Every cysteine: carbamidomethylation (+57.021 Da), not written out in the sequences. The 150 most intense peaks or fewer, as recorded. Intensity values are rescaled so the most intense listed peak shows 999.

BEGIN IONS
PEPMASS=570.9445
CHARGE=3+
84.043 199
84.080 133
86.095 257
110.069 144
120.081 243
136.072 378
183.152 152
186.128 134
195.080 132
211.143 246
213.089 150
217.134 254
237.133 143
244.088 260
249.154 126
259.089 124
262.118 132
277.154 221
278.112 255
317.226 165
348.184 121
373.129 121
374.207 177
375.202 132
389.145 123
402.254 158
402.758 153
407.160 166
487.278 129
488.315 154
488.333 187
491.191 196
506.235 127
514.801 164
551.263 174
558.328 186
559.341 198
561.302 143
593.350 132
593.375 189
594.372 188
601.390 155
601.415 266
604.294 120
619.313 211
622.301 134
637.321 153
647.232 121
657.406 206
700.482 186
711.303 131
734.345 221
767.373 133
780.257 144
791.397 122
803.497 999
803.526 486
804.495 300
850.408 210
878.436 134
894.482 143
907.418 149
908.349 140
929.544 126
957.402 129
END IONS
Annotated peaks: 593.38 = y5, 803.50 = y7, 402.25 = y7 2+, 278.11 = b3, 407.16 = b4, 780.26 = b7, 514.80 = y9-H2O 2+, 389.15 = b4-H2O, 647.23 = b6-H2O, 374.21 = int. PIY, 558.33 = int. PIYLA, 84.04 = imm E-H2O, 84.08 = imm K-NH3, 86.10 = imm L/I, 402.76 = y7 2+ isotope, 804.50 = y7 isotope
Match: YGGEEEDQPIYLAVK
Estimated probability: 90%
Modified residues: none | Calculated mass: 1709.8148 Da | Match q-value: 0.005 | From protein: Neudesin (NENF, Q9UMX5) | Position in protein: 55-69 | Taxon: Homo sapiens | Residues the ladder does not order: Y1-G3, E5-D7, P9-I10, Y11-K15

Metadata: Organism: Homo sapiens. Experimental condition: strain: TIG-120; material: dermal fibroblast cells. The proteins underwent trypsin digestion. Note that the instrument was TripleTOF 5600.